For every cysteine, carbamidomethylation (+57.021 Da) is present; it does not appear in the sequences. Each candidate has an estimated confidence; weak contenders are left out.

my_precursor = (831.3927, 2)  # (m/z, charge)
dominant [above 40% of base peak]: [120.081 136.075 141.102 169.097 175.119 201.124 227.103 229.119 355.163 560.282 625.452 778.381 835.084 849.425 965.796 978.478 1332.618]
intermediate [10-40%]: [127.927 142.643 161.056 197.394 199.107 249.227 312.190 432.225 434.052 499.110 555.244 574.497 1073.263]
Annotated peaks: 175.119 y1; 432.225 y4; 560.282 y5; 778.381 y7; 849.425 y8; 978.478 y9; 1332.618 y12; 229.119 b2; 201.124 a2; 199.107 internal TP; 227.103 internal PE; 312.190 internal LTP; 355.163 internal PEQ; 555.244 internal PEQEA; 120.081 Imm-F
Matches:
* DLTPEQEAAFQAEGR	near certain
Modified residues: none
Formula: C70H108N20O27
Monoisotopic mass: 1660.7693 Da
Precursor error: +0.9 ppm
Share of listed intensity explained: 61%
Bonds covered: 8 of 14
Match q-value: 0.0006
From protein: Glutamate--tRNA ligase (gltX, Q8L1E5)
Species: Synechococcus elongatus
Neutral mass: 1660.771 Da
Order not fixed by the main ion series: D1-L2, P4-Q6, A9-F10, A12-G14

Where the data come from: The biological source of the sample is Synechococcus elongatus PCC 7942 = FACHB-805. The study looks for two-component signaling proteins in Synechococcus elongatus PCC 7942 that may sense sugar or energy status, using a strain engineered to export sucrose (CscB-SPS). Proximity labeling with APEX2 fused to RpaA, CikB, ManS or NblS mapped the protein interactors of each factor against the parent strain without the fusion. The runs here are combined search outputs for each bait-versus-control comparison. Sample details: strain: PCC 7942; material: cells; genotype: sucrose export strain (CscB-SPS); extract: streptavidin-enriched biotinylated proteins; comparison: RpaA-APEX2 bait versus parent strain without fusion. Digestion was done with trypsin. The instrument used was Q Exactive. Processing: isotope clusters collapsed and converted to charge 1; other peaks left as measured.